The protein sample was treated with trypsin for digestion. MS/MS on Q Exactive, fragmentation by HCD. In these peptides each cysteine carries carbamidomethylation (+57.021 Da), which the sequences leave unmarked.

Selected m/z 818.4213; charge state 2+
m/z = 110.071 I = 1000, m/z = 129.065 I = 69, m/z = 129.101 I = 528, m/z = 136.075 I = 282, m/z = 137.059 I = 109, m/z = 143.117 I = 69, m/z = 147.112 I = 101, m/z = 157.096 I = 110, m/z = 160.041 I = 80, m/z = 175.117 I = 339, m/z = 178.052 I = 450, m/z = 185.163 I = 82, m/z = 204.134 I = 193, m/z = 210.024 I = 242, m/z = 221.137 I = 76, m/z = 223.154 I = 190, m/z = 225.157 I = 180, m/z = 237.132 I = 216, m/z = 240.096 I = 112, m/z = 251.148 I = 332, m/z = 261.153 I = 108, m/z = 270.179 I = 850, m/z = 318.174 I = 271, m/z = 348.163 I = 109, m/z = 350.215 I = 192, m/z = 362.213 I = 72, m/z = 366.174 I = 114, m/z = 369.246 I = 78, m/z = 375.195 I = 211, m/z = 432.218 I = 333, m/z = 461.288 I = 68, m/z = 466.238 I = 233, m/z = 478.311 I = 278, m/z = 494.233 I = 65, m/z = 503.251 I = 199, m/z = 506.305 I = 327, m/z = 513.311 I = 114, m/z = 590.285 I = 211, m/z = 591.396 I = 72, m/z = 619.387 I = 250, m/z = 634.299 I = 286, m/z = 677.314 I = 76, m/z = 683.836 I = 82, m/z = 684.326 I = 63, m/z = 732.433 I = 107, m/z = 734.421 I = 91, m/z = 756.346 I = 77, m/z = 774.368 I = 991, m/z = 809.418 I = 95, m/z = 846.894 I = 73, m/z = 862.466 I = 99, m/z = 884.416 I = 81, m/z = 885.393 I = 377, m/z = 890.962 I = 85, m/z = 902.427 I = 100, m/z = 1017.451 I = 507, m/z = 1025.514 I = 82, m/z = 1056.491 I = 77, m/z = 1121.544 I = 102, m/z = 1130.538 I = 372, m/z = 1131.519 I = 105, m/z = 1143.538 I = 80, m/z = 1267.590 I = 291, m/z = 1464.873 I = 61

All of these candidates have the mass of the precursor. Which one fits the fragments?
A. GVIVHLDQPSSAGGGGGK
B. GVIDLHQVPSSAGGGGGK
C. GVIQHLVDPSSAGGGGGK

Pick A, GVIVHLDQPSSAGGGGGK.

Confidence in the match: 99%
Peaks accounted for:
mz,ion
110.071,imm H
774.368,y10
270.179,b3
129.101,a2
1017.451,y12
885.393,y11-NH3
1130.538,y13
432.218,y6
251.148,int. HL
506.305,b5
1267.590,y14
634.299,y14++
478.311,a5
318.174,y4
619.387,b6
237.132,int. VH
590.285,y8
375.195,y5
503.251,y7
204.134,y2
350.215,int. IVH
223.154,int. HL-CO
366.174,int. HLD
157.096,b2
261.153,y3
147.112,y1
902.427,y11
862.466,b8
809.418,p-H2O++
734.421,b7
683.836,y15++
884.416,y11-H2O
369.246,b4
677.314,y9
591.396,a6
129.065,int. AG
494.233,int. HLDQ